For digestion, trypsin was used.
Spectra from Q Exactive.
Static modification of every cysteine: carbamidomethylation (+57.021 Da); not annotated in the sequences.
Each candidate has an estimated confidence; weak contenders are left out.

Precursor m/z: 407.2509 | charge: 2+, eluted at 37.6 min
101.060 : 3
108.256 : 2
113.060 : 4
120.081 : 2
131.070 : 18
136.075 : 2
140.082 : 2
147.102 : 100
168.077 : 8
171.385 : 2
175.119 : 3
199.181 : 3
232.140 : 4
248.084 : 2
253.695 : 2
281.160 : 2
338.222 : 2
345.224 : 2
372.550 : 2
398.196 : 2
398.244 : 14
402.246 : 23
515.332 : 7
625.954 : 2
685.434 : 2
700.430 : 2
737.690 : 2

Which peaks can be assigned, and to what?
[(175.119, "y1 +R"), (232.140, "y2 +G"), (345.224, "y3 +L"), (402.246, "y4 +G"), (515.332, "y5 +L"), (685.434, "y7 +GL"), (168.077, "b2-H2O"), (281.160, "b3-H2O"), (398.244, "p-H2O²⁺")]

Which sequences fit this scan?
QGLLGLGR
Reliability: 99%

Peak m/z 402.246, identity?
That's y4 at m/z 402.246, in other words the last 4 residues (GLGR), charge 1+.

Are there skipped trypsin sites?
There are none.

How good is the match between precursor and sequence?
Calculated m/z: 407.2507; error: +0.5 ppm.

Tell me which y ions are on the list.
y1, y2, y3, y4, y5 and y7.